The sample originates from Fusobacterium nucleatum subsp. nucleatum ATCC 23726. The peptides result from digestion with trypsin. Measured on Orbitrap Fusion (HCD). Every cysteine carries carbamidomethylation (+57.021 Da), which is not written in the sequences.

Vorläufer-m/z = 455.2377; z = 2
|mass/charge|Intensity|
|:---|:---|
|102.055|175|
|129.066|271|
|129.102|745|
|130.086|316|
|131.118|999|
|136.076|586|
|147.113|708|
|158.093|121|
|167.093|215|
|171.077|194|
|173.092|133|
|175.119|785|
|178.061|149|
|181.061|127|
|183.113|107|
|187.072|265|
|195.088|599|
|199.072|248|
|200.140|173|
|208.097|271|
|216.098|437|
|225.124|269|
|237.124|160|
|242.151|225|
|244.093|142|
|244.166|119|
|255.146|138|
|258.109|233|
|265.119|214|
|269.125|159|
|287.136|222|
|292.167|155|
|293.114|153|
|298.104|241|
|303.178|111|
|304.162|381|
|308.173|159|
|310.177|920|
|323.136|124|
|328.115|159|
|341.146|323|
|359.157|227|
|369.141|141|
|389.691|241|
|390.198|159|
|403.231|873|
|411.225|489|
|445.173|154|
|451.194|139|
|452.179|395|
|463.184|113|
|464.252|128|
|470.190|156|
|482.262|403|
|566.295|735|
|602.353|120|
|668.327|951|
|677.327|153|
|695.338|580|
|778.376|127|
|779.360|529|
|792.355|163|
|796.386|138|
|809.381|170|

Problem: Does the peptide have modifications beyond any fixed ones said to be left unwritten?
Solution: No, none to report.

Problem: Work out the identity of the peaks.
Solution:
147.113 y1 +K
310.177 y2 +Y
411.225 y3 +T
482.262 y4 +A
668.327 y6 +GE
796.386 y7 +Q
242.151 b2 +LQ
129.102 y1-H2O
130.086 y1-NH3
292.167 y2-H2O
464.252 y4-H2O
778.376 y7-H2O
779.360 y7-NH3
389.691 y7-H2O 2+
225.124 b2-NH3
258.109 internal-GEA
359.157 internal-GEAT
102.055 immonium E
136.076 immonium Y

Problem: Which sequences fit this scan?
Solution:
  LQGEATYK [0.99]
Probable co-eluting peptide: TNEYVER [z=2] - y1 175.119, b2 216.098, y2 304.162, y3 403.231, y4 566.295, y5 695.338, y6 809.381